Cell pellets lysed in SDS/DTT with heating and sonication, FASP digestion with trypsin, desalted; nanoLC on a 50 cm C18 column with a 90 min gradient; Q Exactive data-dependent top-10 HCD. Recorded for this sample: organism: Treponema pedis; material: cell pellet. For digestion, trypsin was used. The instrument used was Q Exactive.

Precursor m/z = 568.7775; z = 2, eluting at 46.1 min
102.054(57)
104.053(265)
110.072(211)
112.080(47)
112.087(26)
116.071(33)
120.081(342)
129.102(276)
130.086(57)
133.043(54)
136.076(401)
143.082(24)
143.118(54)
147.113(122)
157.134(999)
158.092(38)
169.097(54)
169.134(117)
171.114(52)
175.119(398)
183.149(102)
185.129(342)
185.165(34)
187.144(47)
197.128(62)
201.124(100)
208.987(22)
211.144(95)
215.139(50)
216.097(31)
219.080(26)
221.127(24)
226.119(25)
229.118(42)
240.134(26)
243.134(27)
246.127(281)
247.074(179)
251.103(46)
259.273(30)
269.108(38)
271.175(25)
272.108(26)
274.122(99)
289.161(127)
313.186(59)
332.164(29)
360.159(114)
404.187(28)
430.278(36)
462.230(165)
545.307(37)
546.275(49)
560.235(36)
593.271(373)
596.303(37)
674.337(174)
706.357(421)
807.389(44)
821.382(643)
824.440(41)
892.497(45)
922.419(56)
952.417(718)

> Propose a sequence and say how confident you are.
1) AIMDIMGTER 0.99

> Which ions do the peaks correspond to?
y1 175.12 | y4 462.23 | y5 593.27 | y6 706.36 | y7 821.38 | y8 952.42 | b2 185.13 | y1-NH3 158.09 | a2 157.13 | int. DI-CO 201.12 | int. MD-CO 219.08 | int. DI 229.12 | int. MD 247.07 | int. IMD 360.16 | E immonium 102.05 | M immonium 104.05 | R-NH3 immonium 112.09

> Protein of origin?
Protein HflK (TPE_2040, S6A8W0, Treponema pedis), residues 155 to 164.

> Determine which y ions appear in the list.
y1, y4, y5, y6, y7 and y8.

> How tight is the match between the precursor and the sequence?
The deviation from the calculated m/z of 568.7756 is +3.4 ppm.